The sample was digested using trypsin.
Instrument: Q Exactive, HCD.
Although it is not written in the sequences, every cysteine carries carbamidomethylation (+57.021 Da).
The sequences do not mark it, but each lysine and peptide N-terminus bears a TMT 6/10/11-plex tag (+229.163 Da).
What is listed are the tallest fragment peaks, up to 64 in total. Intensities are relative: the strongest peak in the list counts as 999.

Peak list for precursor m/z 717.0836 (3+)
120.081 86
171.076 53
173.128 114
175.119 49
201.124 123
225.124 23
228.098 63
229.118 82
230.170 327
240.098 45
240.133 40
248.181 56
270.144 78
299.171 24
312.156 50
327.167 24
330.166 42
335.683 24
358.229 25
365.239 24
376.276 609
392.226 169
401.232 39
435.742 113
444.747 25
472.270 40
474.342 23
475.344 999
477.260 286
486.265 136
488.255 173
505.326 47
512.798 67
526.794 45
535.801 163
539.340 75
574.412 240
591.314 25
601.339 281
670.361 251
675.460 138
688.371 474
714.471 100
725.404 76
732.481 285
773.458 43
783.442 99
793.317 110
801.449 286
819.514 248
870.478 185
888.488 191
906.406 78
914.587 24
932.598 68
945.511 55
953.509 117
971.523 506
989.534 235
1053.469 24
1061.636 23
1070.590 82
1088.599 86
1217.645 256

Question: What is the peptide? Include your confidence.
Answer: EEISLSTVELSGTVVK [99%]

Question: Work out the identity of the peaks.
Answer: y(1) +K = 376.276 | y(2) +V = 475.344 | y(3) +V = 574.412 | y(4) +T = 675.460 | y(5) +G = 732.481 | y(6) +S = 819.514 | y(7) +L = 932.598 | y(8) +E = 1061.636 | b(2) +EE = 488.255 | b(3) +I = 601.339 | b(4) +S = 688.371 | b(5) +L = 801.449 | b(6) +S = 888.488 | b(7) +T = 989.534 | b(8) +V = 1088.599 | b(9) +E = 1217.645 | y(5)-H2O = 714.471 | y(5)-NH3 2+ = 358.229 | y(7)-H2O = 914.587 | b(4)-H2O = 670.361 | b(5)-H2O = 783.442 | b(6)-H2O = 870.478 | b(7)-H2O = 971.523 | b(8)-H2O = 1070.590 | a(5) = 773.458 | internal-IS-CO = 173.128 | internal-IS = 201.124 | internal-VE = 229.118 | internal-EIS-H2O = 312.156 | internal-EIS = 330.166 | intact tag = 230.170

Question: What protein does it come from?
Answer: Pleckstrin-2 (PLEK2, Q9NYT0), residues 235 to 250.